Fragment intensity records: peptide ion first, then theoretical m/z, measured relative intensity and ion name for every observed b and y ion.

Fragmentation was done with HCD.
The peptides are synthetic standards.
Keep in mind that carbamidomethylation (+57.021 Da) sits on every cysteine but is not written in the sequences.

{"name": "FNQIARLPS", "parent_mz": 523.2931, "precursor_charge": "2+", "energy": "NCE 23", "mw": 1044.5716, "mass_to_charge": [106.050, 203.103, 262.119, 316.187, 365.703, 390.177, 392.737, 422.245, 449.759, 472.288, 503.261, 543.325, 574.298, 656.409, 730.399, 784.468, 843.484, 898.510], "h": [10, 100, 43, 12, 9, 45, 21, 14, 14, 32, 17, 89, 4, 57, 14, 41, 56, 4], "ann": ["y1", "y2", "b2", "y3", "b6^2+", "b3", "y7^2+", "b7^2+", "y8^2+", "y4", "b4", "y5", "b5", "y6", "b6", "y7", "b7", "y8"]}

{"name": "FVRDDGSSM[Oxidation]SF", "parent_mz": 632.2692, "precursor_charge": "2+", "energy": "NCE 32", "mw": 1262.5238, "mass_to_charge": [166.086, 247.144, 253.118, 400.154, 403.245, 518.272, 549.730, 633.299, 690.321, 777.353, 864.385, 1011.420, 1017.394, 1098.452, 1116.463], "h": [79, 6, 100, 11, 10, 5, 4, 39, 30, 65, 88, 64, 12, 17, 3], "ann": ["y1", "b2", "y2", "y3", "b3", "b4", "b10^2+", "b5", "b6", "b7", "b8", "b9", "y9", "b10", "y10"]}

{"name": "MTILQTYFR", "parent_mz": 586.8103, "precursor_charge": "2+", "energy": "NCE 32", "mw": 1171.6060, "mass_to_charge": [175.119, 233.095, 322.187, 346.180, 414.224, 459.264, 485.251, 586.298, 714.357, 827.441, 940.525, 1041.573], "h": [11, 38, 7, 11, 2, 3, 11, 48, 74, 100, 59, 28], "ann": ["y1", "b2", "y2", "b3", "y6^2+", "b4", "y3", "y4", "y5", "y6", "y7", "y8"]}

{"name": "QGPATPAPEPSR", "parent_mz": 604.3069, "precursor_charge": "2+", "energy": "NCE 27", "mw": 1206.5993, "mass_to_charge": [186.087, 283.140, 354.177, 359.204, 377.198, 427.722, 455.225, 511.767, 540.278, 585.299, 656.336, 753.389, 854.437, 925.474, 1022.527, 1079.548], "h": [3, 2, 2, 7, 6, 5, 9, 15, 3, 14, 4, 100, 8, 2, 5, 1], "ann": ["b2", "b3", "b4", "y3", "y7^2+", "y8^2+", "b5", "y10^2+", "y11^2+", "y5", "y6", "y7", "y8", "y9", "y10", "y11"]}

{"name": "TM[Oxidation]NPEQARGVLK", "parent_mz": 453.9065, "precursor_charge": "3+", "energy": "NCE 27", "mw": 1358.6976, "mass_to_charge": [147.113, 249.090, 260.197, 363.133, 386.245, 450.767, 499.293, 501.227, 550.761, 556.315, 629.832, 643.425, 771.484, 900.526, 997.579], "h": [9, 22, 4, 5, 2, 3, 67, 1, 3, 100, 14, 2, 3, 2, 1], "ann": ["y1", "b2", "y2", "b3", "y7^2+", "y8^2+", "y9^2+", "b9^2+", "b10^2+", "y10^2+", "y11^2+", "y6", "y7", "y8", "y9"]}

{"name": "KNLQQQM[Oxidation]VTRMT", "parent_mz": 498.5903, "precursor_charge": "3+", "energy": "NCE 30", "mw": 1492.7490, "mass_to_charge": [120.066, 242.648, 243.145, 251.106, 304.165, 306.677, 356.229, 370.706, 377.683, 407.207, 441.712, 444.224, 484.288, 505.742, 508.255, 569.771, 607.323, 612.346, 622.332, 687.853, 740.405, 754.359, 882.417, 887.440], "h": [22, 6, 8, 4, 2, 19, 19, 13, 4, 20, 3, 15, 23, 3, 100, 3, 94, 22, 6, 2, 14, 44, 7, 5], "ann": ["y1", "b4^2+", "b2", "y2", "y5^2+", "b5^2+", "b3", "b6^2+", "y6^2+", "y3", "y7^2+", "b7^2+", "b4", "y8^2+", "y4", "y9^2+", "y5", "b5", "b10^2+", "b11^2+", "b6", "y6", "y7", "b7"]}

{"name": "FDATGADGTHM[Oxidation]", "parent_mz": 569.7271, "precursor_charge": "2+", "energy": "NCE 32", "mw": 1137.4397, "mass_to_charge": [166.053, 263.103, 303.112, 334.140, 403.161, 404.160, 435.187, 461.181, 576.208, 647.245, 704.267, 805.315, 876.352, 991.379], "h": [19, 100, 33, 21, 4, 7, 5, 23, 22, 12, 56, 31, 24, 13], "ann": ["y1", "b2", "y2", "b3", "y8^2+", "y3", "b4", "y4", "y5", "y6", "y7", "y8", "y9", "y10"]}

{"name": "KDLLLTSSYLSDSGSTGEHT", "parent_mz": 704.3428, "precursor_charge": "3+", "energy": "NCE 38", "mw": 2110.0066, "mass_to_charge": [120.066, 129.066, 244.129, 257.124, 342.718, 357.213, 386.167, 443.188, 470.297, 544.236, 583.381, 631.268, 684.429, 688.290, 771.461, 775.322, 858.493, 890.349, 977.381, 1021.556, 1090.465, 1134.641], "h": [5, 2, 25, 100, 9, 29, 11, 34, 32, 25, 36, 16, 11, 29, 7, 28, 22, 15, 28, 17, 4, 2], "ann": ["y1", "y2^2+", "b2", "y2", "b6^2+", "b3", "y3", "y4", "b4", "y5", "b5", "y6", "b6", "y7", "b7", "y8", "b8", "y9", "y10", "b9", "y11", "b10"]}